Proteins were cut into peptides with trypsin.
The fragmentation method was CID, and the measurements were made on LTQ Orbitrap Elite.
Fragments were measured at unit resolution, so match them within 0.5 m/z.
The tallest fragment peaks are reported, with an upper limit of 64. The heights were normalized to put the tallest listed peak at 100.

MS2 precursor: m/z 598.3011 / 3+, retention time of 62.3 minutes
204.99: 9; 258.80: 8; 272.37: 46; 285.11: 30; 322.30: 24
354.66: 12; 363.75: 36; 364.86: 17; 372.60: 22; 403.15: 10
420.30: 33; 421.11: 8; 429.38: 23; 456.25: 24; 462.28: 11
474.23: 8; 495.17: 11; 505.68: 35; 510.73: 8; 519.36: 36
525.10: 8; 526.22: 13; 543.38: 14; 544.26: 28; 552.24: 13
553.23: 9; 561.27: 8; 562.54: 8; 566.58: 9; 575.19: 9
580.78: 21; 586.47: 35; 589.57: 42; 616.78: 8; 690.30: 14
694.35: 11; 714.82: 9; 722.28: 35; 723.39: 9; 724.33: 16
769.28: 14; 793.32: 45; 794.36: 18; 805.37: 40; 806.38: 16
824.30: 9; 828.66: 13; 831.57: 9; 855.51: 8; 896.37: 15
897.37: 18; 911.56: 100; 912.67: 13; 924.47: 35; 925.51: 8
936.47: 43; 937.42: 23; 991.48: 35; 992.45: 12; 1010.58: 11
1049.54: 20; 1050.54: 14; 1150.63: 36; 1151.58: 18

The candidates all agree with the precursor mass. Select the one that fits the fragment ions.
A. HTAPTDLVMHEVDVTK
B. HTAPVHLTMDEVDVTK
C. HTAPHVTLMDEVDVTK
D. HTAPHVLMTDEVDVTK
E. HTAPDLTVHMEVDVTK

C; HTAPHVTLMDEVDVTK. b and y ions with a match: 9 for A, 17 for B, 21 for C, 17 for D and 9 for E.

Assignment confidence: 0.99
What each peak is: 462.28 [y4] | 561.27 [y5 +V] | 690.30 [y6 +E] | 805.37 [y7 +D] | 936.47 [y8 +M] | 1049.54 [y9 +L] | 525.10 [y9 2+] | 1150.63 [y10 +T] | 694.35 [y12 2+ +HV] | 519.36 [y14 3+ +AP] | 828.66 [y15 2+ +T] | 544.26 [b5] | 322.30 [b6 2+ +V] | 429.38 [b8 2+ +TL] | 552.24 [b10 2+ +MD] | 724.33 [b13 2+ +EVD] | 526.22 [b5-H2O] | 420.30 [b8-H2O 2+] | 714.82 [b13-H2O 2+] | 543.38 [y5-H2O or b10-H2O 2+] | 806.38 [y7 isotope] | 937.42 [y8 isotope] | 1050.54 [y9 isotope] | 1151.58 [y10 isotope]